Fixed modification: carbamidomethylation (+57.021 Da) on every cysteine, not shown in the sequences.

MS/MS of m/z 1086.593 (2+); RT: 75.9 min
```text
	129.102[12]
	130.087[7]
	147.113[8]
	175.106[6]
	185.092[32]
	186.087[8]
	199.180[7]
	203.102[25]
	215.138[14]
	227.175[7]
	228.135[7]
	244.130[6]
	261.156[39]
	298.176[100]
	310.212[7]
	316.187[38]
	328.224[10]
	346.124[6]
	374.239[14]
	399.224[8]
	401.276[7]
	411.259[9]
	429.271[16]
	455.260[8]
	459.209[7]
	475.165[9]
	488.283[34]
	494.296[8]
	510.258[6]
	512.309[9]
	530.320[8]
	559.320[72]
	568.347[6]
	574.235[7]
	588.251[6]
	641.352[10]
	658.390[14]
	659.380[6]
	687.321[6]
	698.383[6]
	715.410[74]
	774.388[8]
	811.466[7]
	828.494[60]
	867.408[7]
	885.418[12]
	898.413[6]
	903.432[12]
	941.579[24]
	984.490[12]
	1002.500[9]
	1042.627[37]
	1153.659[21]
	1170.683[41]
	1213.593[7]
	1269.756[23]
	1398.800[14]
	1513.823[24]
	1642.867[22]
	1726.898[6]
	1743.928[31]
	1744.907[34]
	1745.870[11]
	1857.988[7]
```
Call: TTLLTEDEVQTILGVANINK
Estimated confidence: 99%
Chemical formula: C94H162N24O34; Monoisotopic mass: 2171.1685 Da; Explained intensity: 89%; Residues the ladder does not order: none
Identified fragments:
y1 +K: 147.113
y2 +N: 261.156
y3 +I: 374.239
y4 +N: 488.283
y5 +A: 559.320
y6 +V: 658.390
y7 +G: 715.410
y8 +L: 828.494
y9 +I: 941.579
y10 +T: 1042.627
y11 +Q: 1170.683
y12 +V: 1269.756
y13 +E: 1398.800
y14 +D: 1513.823
y15 +E: 1642.867
y16 +T: 1743.928
b2 +TT: 203.102
b3 +L: 316.187
b4 +L: 429.271
b5 +T: 530.320
b7 +ED: 774.388
b8 +E: 903.432
b9 +V: 1002.500
y1-18: 129.102
y1-17: 130.087
y2-17: 244.130
y7-17: 698.383
y8-17: 811.466
y11-17: 1153.659
y16-17: 1726.898
b2-18: 185.092
b3-18: 298.176
b4-18: 411.259
b5-18: 512.309
b6-18: 641.352
b8-18: 885.418
b9-18: 984.490
b11-18: 1213.593
a2: 175.106
a4: 401.276
int. AN: 186.087
int. LL-28: 199.180
int. TL: 215.138
int. LL: 227.175
int. VQ: 228.135
int. TLL-18: 310.212
int. TLL: 328.224
int. TED: 346.124
int. LTED: 459.209
int. TEDE: 475.165

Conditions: Conditions of this sample: organism: Metallosphaera javensis and Candidatus Micrarchaeota ARM-1; material: whole cells; treatment: co-culture with symbiont ARM-1. Cleaved with trypsin. Instrument: Orbitrap Exploris 480 (fragmentation by HCD).